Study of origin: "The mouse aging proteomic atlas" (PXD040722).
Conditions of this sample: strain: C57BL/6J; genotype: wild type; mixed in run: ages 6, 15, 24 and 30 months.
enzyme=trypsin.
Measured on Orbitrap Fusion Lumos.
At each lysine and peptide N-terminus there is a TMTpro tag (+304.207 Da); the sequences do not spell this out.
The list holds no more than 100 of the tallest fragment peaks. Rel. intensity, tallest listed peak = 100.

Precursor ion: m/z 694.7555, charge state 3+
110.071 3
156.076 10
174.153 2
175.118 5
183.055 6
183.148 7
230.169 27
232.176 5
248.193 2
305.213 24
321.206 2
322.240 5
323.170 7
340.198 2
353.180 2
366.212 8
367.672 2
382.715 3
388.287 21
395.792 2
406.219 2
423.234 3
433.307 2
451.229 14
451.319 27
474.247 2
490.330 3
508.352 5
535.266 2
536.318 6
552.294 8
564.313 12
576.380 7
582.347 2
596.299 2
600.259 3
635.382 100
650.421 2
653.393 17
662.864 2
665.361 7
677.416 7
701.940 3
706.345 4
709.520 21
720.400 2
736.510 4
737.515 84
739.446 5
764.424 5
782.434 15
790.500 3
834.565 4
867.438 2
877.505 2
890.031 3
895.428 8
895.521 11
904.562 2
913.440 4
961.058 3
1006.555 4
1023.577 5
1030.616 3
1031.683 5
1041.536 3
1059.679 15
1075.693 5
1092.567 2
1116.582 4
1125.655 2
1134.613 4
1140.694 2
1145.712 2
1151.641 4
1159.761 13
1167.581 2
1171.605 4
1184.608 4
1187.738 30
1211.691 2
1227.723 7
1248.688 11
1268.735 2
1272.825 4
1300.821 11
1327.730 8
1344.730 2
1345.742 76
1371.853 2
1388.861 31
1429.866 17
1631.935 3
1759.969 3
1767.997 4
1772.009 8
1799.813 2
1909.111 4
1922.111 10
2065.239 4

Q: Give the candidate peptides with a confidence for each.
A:
#1 KPPQQLEW[Oxidation]K 0.90

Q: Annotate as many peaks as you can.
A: 305.213: whole tag, 323.170: internal PPQ, 382.715: y3-H2O²⁺, 433.307: y1-H2O, 451.229: internal PPQQ, 451.319: y1, 564.313: internal PPQQL, 596.299: internal PQQLE, 635.382: y2-H2O, 653.393: y2, 709.520: a1, 737.515: b1, 764.424: y3-H2O, 782.434: y3, 834.565: b2, 877.505: y4-H2O, 895.521: y4, 1006.555: y5-NH3, 1023.577: y5, 1031.683: a4, 1059.679: b4, 1134.613: y6-NH3, 1151.641: y6, 1187.738: b5, 1248.688: y7, 1272.825: a6, 1300.821: b6, 1327.730: y8-H2O, 1345.742: y8, 1429.866: b7, 1631.935: b8

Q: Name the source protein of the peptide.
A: Advanced glycosylation end product-specific receptor (Ager, Q62151), residues 44 to 52.

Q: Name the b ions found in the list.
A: b1, b2, b4, b5, b6, b7 and b8.

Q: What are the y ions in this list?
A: y1, y2, y3, y4, y5, y6, y7 and y8.

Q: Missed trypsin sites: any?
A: None present.